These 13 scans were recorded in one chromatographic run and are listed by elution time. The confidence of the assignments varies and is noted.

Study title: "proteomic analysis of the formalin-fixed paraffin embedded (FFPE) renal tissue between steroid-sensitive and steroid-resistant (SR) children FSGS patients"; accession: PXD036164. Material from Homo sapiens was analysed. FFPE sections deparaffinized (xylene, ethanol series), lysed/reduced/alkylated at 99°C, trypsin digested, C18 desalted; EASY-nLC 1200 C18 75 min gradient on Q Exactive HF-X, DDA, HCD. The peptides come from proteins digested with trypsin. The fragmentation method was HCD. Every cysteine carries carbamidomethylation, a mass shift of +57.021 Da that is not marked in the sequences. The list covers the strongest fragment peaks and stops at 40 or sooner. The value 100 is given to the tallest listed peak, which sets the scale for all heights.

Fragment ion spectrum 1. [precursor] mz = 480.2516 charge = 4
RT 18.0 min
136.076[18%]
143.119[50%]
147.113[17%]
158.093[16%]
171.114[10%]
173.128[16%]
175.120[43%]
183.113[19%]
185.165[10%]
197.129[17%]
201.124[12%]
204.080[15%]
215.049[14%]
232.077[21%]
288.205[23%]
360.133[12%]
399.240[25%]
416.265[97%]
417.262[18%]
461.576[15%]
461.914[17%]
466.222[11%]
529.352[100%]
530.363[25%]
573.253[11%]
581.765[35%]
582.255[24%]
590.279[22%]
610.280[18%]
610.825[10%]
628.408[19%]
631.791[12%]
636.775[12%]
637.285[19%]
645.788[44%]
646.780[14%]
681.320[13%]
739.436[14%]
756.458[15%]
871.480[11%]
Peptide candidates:
1. ACQLAHQHTDQVIQLR | 99%
Labelled peaks: 158.093 -> y1-NH3, 175.120 -> y1, 204.080 -> a2, 232.077 -> b2, 288.205 -> y2, 360.133 -> b3, 399.240 -> y3-NH3, 416.265 -> y3, 529.352 -> y4, 573.253 -> b10-NH3²⁺, 581.765 -> b10²⁺, 610.825 -> y10-NH3²⁺, 628.408 -> y5, 636.775 -> b11-H2O²⁺, 637.285 -> b11-NH3²⁺, 645.788 -> b11²⁺, 681.320 -> b6

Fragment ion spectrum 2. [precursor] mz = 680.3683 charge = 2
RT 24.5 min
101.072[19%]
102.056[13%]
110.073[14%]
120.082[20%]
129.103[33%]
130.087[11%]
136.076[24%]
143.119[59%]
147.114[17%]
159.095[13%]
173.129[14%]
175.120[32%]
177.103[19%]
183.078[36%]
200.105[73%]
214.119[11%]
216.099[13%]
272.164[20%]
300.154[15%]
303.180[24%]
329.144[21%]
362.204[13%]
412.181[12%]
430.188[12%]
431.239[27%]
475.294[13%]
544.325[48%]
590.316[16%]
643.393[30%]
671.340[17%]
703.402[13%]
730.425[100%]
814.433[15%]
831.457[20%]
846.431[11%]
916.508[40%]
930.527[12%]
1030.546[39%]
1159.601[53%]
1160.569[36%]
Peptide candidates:
1. VNDTVQIDLGTGK | 99%
Labelled peaks: 101.072 -> imm Q, 129.103 -> y1-H2O, 130.087 -> y1-NH3, 147.114 -> y1, 214.119 -> b2, 329.144 -> b3, 362.204 -> y4, 412.181 -> b4-H2O, 430.188 -> b4, 475.294 -> y5, 590.316 -> y6, 703.402 -> y7, 814.433 -> y8-NH3, 831.457 -> y8, 930.527 -> y9

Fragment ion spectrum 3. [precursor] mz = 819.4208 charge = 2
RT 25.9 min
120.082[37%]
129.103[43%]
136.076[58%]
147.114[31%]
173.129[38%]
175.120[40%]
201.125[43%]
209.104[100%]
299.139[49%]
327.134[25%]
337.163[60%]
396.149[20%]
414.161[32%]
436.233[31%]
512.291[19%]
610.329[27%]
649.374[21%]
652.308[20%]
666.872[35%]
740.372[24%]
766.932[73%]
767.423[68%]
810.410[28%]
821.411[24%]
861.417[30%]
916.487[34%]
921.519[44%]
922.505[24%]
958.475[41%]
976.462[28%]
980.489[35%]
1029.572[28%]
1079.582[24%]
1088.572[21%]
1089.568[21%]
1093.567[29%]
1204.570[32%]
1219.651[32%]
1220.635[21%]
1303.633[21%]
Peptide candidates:
1. DNTTLLTQVQTTM(+15.99)R | 90%
Labelled peaks: 175.120 -> y1, 414.161 -> b4-H2O, 652.308 -> y5, 810.410 -> parent-H2O²⁺, 861.417 -> y7-H2O, 916.487 -> y8-CH4SO, 980.489 -> y8, 1029.572 -> y9-CH4SO, 1093.567 -> y9

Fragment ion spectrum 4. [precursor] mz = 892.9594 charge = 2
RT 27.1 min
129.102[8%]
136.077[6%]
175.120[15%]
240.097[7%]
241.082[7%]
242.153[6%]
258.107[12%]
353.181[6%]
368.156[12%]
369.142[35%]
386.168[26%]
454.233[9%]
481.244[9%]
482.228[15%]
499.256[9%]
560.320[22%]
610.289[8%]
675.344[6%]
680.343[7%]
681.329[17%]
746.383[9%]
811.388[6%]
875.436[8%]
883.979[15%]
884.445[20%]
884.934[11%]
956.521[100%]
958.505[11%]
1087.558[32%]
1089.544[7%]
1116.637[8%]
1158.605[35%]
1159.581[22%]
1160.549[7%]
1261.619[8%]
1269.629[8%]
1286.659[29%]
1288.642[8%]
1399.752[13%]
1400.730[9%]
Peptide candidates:
1. QEQIQAMPLADSQAVR | 99%
Labelled peaks: 175.120 -> y1, 240.097 -> b2-H2O, 241.082 -> b2-NH3, 242.153 -> int(QI), 258.107 -> b2, 368.156 -> b3-H2O, 369.142 -> b3-NH3, 386.168 -> b3, 481.244 -> b4-H2O, 482.228 -> b4-NH3, 499.256 -> b4, 560.320 -> y5, 610.289 -> b5-NH3, 675.344 -> y6, 680.343 -> b6-H2O, 681.329 -> b6-NH3, 746.383 -> y7, 811.388 -> b7-H2O, 884.445 -> parent-NH3²⁺, 956.521 -> y9, 1087.558 -> y10, 1158.605 -> y11, 1269.629 -> y12-NH3, 1286.659 -> y12, 1399.752 -> y13

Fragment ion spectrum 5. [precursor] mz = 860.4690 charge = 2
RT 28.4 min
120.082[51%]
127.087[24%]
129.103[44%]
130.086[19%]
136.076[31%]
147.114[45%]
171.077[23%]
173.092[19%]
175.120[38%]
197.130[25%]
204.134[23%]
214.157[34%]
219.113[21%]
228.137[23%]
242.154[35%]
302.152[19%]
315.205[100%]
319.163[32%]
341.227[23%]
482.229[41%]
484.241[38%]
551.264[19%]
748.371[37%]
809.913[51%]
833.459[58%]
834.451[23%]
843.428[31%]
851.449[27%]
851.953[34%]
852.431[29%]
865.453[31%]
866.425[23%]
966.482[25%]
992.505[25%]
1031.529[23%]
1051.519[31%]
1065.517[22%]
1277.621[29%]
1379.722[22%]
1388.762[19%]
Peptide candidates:
1. QLVSLQWGHQEVPAK | 90%
Labelled peaks: 129.103 -> y1-H2O, 130.086 -> y1-NH3, 147.114 -> y1, 214.157 -> a2, 242.154 -> b2, 315.205 -> y3, 341.227 -> b3, 851.449 -> parent-H2O²⁺, 851.953 -> parent-NH3²⁺, 865.453 -> y8, 1031.529 -> b9-H2O, 1051.519 -> y9, 1379.722 -> y12

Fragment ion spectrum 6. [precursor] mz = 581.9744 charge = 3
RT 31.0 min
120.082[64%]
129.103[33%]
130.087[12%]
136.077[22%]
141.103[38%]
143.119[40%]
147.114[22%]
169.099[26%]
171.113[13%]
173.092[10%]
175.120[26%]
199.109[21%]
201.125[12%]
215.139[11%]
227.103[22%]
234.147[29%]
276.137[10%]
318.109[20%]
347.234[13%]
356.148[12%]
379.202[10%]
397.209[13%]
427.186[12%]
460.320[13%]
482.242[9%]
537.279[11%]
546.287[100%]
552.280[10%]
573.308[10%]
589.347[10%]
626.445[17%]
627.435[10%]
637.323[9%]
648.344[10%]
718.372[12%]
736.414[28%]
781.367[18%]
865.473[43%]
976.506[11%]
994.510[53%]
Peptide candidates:
1. IHSVDLQAVGLEDYGK | 90%
Labelled peaks: 129.103 -> y1-H2O, 130.087 -> y1-NH3, 136.077 -> imm Y, 147.114 -> y1, 397.209 -> b7²⁺, 552.280 -> b5, 781.367 -> y7

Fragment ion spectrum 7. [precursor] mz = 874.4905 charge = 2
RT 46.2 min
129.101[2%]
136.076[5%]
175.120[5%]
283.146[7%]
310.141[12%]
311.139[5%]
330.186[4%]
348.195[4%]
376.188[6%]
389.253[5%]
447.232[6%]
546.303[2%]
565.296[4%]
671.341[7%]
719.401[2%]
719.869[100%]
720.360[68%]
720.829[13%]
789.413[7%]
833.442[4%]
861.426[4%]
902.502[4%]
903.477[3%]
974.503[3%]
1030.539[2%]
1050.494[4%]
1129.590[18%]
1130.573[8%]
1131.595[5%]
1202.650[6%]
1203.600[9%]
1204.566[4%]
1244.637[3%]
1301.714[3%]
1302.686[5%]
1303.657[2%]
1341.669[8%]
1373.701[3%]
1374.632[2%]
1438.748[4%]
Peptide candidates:
1. FTVVVATQLPESTSLR | 90%
Labelled peaks: 175.120 -> y1, 330.186 -> b3-H2O, 348.195 -> b3, 789.413 -> y7, 902.502 -> y8, 1131.595 -> y10, 1202.650 -> y11, 1301.714 -> y12
Probably co-isolated: FYPPDPAQLSEDITR (2+, m/z 874.94): 311.139 -> b2, 389.253 -> y3, 720.360 -> y6, 833.442 -> y7, 1129.590 -> y10, 1341.669 -> y12

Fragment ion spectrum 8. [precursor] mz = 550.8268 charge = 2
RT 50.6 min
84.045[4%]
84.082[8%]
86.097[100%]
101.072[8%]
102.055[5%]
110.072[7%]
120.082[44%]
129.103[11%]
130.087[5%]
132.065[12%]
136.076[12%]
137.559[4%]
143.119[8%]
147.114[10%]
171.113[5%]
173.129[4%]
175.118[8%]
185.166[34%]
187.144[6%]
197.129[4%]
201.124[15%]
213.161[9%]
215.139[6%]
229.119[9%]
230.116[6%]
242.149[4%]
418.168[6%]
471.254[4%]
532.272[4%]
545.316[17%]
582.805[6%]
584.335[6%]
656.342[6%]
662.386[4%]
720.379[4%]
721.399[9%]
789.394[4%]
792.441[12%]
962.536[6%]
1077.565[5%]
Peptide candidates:
1. DLLTIPPGFK | 90%
Labelled peaks: 84.082 -> imm K-NH3, 86.097 -> imm L/I, 120.082 -> imm F, 129.103 -> y1-H2O, 130.087 -> y1-NH3, 147.114 -> y1, 187.144 -> int(LT-CO), 197.129 -> int(LT-H2O), 201.124 -> a2, 215.139 -> int(LT), 229.119 -> b2, 545.316 -> y5

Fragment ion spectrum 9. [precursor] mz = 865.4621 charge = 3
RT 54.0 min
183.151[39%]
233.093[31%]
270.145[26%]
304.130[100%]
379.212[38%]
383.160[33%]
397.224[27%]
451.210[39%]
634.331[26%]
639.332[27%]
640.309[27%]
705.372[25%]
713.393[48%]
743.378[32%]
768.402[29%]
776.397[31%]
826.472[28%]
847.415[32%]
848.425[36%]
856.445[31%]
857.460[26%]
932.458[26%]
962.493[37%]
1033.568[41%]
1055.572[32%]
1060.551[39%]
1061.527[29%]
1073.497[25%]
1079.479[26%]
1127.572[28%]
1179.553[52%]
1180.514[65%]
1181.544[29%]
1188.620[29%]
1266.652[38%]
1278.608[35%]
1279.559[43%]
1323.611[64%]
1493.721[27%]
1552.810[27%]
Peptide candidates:
1. FKPLWIEEPTSPDDILGHATISK | 60%
2. anything else | 40%
Labelled peaks: 713.393 -> y7, 776.397 -> y15²⁺, 826.472 -> y8, 1266.652 -> y12

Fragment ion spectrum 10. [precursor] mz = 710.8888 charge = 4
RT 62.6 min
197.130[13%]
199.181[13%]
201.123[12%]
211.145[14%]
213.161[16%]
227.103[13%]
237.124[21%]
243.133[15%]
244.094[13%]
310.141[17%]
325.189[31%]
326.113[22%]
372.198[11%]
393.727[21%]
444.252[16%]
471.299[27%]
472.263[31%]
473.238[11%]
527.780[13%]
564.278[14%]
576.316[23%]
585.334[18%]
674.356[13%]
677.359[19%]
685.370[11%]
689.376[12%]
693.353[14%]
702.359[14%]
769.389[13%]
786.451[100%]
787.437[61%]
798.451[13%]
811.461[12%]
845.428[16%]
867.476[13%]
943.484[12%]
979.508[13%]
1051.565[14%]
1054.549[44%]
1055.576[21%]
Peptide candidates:
1. IVAAGCIPLTLGGDHTITYPILQAM(+15.99)AK | 60%
2. anything else | 40%
Labelled peaks: 201.123 -> y2-NH3, 213.161 -> b2, 444.252 -> y8²⁺, 564.278 -> y5, 576.316 -> y10²⁺, 677.359 -> y6, 685.370 -> b7

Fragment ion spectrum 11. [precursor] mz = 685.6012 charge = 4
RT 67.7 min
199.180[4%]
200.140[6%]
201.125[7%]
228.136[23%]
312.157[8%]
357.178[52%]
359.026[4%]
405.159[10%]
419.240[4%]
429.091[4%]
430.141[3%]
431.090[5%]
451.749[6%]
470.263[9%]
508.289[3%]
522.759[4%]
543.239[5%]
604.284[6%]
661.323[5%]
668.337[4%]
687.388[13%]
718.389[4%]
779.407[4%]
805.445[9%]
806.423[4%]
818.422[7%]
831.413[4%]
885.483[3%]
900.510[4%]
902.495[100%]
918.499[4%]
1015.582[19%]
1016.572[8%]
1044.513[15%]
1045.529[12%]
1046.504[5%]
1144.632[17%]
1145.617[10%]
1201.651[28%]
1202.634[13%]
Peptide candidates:
1. FPHLQNCVTVGESLLPETLENWR | 60%
2. anything else | 40%
Labelled peaks: 522.759 -> y8²⁺, 604.284 -> y4, 818.422 -> y6, 1044.513 -> y8

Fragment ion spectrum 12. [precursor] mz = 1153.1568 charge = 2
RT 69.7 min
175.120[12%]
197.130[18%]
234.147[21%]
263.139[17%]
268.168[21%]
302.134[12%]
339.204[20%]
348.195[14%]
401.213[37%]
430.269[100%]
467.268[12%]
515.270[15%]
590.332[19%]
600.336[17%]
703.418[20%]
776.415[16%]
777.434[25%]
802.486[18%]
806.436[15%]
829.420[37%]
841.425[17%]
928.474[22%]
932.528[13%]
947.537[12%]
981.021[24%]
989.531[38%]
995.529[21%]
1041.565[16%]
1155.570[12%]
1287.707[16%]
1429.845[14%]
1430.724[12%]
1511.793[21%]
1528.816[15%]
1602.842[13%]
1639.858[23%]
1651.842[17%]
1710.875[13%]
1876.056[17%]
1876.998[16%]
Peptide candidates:
1. LPLEHLVEEQVAAVTFVPVSK | 90%
Labelled peaks: 234.147 -> y2, 348.195 -> int(VTF), 430.269 -> y4, 590.332 -> b5, 703.418 -> b6, 802.486 -> b7, 806.436 -> b15-H2O²⁺, 1287.707 -> b11, 1876.056 -> b17

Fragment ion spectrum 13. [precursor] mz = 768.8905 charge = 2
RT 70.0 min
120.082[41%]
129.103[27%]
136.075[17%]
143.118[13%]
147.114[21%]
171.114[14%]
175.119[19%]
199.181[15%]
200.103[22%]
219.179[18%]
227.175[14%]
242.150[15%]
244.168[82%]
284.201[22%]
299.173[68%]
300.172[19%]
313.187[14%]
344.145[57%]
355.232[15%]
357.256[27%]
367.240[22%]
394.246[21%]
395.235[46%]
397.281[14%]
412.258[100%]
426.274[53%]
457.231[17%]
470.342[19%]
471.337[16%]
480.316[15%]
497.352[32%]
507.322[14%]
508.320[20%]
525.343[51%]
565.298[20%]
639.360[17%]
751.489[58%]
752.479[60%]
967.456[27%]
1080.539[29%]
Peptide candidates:
1. DDIIICEIGDVFK | 90%
Labelled peaks: 120.082 -> imm F, 129.103 -> y1-H2O, 147.114 -> y1, 344.145 -> b3, 457.231 -> b4, 565.298 -> y5, 967.456 -> y8, 1080.539 -> y9